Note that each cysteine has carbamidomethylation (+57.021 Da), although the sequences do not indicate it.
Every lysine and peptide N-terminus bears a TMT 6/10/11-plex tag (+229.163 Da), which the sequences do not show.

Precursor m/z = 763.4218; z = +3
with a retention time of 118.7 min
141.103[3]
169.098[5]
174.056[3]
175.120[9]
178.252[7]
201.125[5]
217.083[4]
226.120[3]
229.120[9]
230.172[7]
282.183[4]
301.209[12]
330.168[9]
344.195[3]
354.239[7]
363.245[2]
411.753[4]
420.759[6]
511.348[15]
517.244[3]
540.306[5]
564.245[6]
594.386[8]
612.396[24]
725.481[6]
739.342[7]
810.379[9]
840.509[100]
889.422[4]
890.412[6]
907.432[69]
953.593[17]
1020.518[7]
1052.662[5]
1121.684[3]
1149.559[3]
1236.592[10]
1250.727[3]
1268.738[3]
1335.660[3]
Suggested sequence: APLTLDIVSEIPAGTW[+3.9949]SER
P(correct): 85%
Runners-up: other, 15%
Modifications: oxidation to kynurenine on W16 | Precursor error: +7.6 ppm | Matched intensity: 93% | Source protein: Molybdopterin molybdenumtransferase (Dhaf_4098, B8FTL5) | Location: 67-85 | Species: Desulfitobacterium hafniense | Neutral mass: 2287.244 Da
Peaks accounted for: {"internal PA-CO": 141.103, "internal PA": 169.098, "y1": 175.120, "internal LD-CO": 201.125, "internal SE": 217.083, "internal PAG": 226.120, "internal LD": 229.120, "cleaved tag": 230.172, "internal IPA": 282.183, "b1": 301.209, "internal TLD": 330.168, "b3": 511.348, "internal PAGTW[+3.9949]": 517.244, "internal PLTLD": 540.306, "y4-NH3": 564.245, "b4-H2O": 594.386, "b4": 612.396, "b5": 725.481, "y6": 739.342, "y7": 810.379, "b6": 840.509, "y8-H2O": 889.422, "y8-NH3": 890.412, "y8": 907.432, "b7": 953.593, "y9": 1020.518, "b8": 1052.662, "b9-H2O": 1121.684, "y10": 1149.559, "y11": 1236.592, "b10-H2O": 1250.727, "b10": 1268.738, "y12": 1335.660}

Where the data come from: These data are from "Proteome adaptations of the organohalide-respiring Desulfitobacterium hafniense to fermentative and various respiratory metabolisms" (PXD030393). The sample material stems from Desulfitobacterium hafniense DCB-2. Sample details: strain: DCB-2; material: cells; extract: OFF-Gel peptide fraction; fraction: 01. Protein digestion was performed with trypsin. Mass spectrometer Orbitrap Fusion Lumos, fragmentation HCD.